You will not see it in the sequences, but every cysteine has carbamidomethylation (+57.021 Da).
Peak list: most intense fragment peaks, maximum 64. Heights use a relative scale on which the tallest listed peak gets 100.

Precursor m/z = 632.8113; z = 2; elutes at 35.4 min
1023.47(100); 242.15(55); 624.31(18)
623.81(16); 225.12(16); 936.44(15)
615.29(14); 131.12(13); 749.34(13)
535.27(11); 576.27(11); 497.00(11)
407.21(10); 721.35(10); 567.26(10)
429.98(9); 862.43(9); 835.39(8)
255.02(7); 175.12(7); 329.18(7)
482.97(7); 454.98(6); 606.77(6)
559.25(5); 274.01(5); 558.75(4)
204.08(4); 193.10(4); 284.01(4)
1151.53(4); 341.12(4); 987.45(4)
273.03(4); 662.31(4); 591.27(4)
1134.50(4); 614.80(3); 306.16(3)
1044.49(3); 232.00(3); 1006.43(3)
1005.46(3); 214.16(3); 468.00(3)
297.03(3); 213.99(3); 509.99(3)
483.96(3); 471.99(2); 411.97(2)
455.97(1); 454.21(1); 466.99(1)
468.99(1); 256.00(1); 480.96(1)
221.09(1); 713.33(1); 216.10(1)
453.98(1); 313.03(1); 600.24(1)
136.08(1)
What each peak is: 175.12 -> y_1 | 214.16 -> a_2 | 216.10 -> internal QS | 225.12 -> b_2-NH3 | 242.15 -> b_2 | 306.16 -> y_2 | 329.18 -> b_3 | 407.21 -> y_3 | 535.27 -> y_4 | 567.26 -> y_9-H2O^2+ | 576.27 -> y_9^2+ | 623.81 -> precursor-H2O^2+ | 624.31 -> precursor-H2O^2+ 13C | 713.33 -> b_6-NH3 | 721.35 -> y_5 | 835.39 -> y_6 | 936.44 -> y_7 | 1005.46 -> y_8-H2O | 1023.47 -> y_8 | 1134.50 -> y_9-NH3 | 1151.53 -> y_9
Proposed peptides:
1) IQSTNWQTMR, 0.99
Calculated monoisotopic mass: 1263.6030 Da; Error: +4.0 ppm; From protein: Glutamate--cysteine ligase catalytic subunit (GCLC, P48506); Taxon: Homo sapiens; Precursor neutral mass: 1263.608 Da; Order not fixed by the main ion series: none

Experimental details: Species sampled: Homo sapiens. The data were collected using HCD fragmentation.